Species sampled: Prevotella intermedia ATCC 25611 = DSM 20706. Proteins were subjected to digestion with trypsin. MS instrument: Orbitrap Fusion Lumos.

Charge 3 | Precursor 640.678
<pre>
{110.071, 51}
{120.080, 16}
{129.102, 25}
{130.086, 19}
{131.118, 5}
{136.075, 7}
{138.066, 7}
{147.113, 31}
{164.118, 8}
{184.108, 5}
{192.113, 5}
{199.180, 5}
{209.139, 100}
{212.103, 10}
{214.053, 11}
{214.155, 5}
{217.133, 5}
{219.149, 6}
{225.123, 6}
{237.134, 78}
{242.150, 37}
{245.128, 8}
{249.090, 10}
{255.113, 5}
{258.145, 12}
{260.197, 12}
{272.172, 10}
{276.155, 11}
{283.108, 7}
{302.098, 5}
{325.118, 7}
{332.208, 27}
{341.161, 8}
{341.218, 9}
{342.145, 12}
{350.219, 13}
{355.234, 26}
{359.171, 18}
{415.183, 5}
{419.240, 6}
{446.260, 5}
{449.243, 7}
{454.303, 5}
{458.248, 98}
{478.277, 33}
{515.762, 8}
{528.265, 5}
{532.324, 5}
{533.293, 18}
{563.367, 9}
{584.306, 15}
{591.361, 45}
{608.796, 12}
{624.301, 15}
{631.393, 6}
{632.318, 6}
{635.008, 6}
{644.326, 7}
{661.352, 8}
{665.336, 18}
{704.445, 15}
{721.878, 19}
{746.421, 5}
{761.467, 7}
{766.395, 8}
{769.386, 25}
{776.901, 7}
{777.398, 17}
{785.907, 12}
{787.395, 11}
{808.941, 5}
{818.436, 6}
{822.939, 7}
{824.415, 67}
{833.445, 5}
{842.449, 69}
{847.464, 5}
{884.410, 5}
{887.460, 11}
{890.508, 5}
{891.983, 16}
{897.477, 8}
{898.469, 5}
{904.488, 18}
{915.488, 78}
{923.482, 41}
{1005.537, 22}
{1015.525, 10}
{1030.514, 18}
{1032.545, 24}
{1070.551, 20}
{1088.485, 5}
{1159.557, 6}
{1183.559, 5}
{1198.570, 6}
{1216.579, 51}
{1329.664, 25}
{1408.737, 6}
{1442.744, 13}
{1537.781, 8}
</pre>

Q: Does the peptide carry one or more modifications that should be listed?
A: None.

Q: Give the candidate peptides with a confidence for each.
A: HVLQLLGEDPSREGLEK, 0.99

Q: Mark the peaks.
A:
  110.071 immonium H
  129.102 y1-H2O
  130.086 y1-NH3
  147.113 y1
  209.139 a2
  214.155 LQ-CO internal
  237.134 b2
  242.150 LQ internal
  258.145 y2-H2O
  276.155 y2
  302.098 GED internal
  332.208 b3-H2O
  341.218 VLQ internal
  350.219 b3
  355.234 LQL internal
  415.183 LGED internal
  446.260 y4
  449.243 y8-H2O^2+
  454.303 VLQL internal
  458.248 y8^2+
  478.277 b4
  515.762 y9^2+
  563.367 a5
  591.361 b5
  608.796 y11^2+
  635.008 precursor-NH3^3+
  665.336 y12^2+
  704.445 b6
  721.878 y13^2+
  761.467 b7
  766.395 b14^2+
  776.901 y14-H2O^2+
  777.398 y14-NH3^2+
  785.907 y14^2+
  818.436 y7
  822.939 b15^2+
  833.445 y15-H2O^2+
  842.449 y15^2+
  887.460 b16^2+
  890.508 b8
  891.983 y16^2+
  897.477 y8-H2O
  898.469 y8-NH3
  915.488 y8
  1005.537 b9
  1030.514 y9
  1159.557 y10
  1198.570 y11-H2O
  1216.579 y11
  1329.664 y12
  1442.744 y13
Likely also present: TM(ox)QGTDVLFPR/2 at m/z 640.82, with b2 249.090, y2 272.172, y3 419.240, y4 532.324, y5 631.393, y6 746.421, y7 847.464, y8 904.488, y9 1032.545